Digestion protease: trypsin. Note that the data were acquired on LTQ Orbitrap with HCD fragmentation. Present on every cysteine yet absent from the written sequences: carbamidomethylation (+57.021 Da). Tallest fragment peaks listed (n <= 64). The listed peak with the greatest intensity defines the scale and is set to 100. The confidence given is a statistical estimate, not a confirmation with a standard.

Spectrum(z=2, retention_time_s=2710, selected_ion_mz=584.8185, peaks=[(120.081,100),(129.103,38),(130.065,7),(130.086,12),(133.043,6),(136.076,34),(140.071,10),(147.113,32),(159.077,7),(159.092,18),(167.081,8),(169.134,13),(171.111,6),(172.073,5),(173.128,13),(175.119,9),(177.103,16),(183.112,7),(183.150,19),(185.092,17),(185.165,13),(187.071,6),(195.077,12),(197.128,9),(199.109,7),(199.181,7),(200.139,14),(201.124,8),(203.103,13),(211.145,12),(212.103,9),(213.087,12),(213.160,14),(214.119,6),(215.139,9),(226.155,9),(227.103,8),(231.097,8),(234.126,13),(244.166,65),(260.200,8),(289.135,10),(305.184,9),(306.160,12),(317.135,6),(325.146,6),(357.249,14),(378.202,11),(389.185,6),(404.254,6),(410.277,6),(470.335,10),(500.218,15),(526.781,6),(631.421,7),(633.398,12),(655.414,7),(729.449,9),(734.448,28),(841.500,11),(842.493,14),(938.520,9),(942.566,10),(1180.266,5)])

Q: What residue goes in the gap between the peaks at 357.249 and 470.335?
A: That is a gap of 113.086, so it matches leucine or isoleucine (L/I) (residue mass 113.084).

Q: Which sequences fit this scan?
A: ETGFTYILPK
Chance of being right: 99%

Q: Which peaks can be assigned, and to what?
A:
| m/z | ion |
|---|---|
| 147.113 | y1 +K |
| 244.166 | y2 +P |
| 357.249 | y3 +L |
| 470.335 | y4 +I |
| 633.398 | y5 +Y |
| 734.448 | y6 +T |
| 231.097 | b2 +ET |
| 129.103 | y1-H2O |
| 130.086 | y1-NH3 |
| 226.155 | y2-H2O |
| 213.087 | b2-H2O |
| 203.103 | a2 |
| 159.077 | int(TG) |
| 183.150 | int(LP-CO) |
| 211.145 | int(LP) |
| 378.202 | int(TYI) |
| 120.081 | F immonium |
| 136.076 | Y immonium |

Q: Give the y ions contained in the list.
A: y1, y2, y3, y4, y5 and y6.

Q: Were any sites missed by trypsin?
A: No.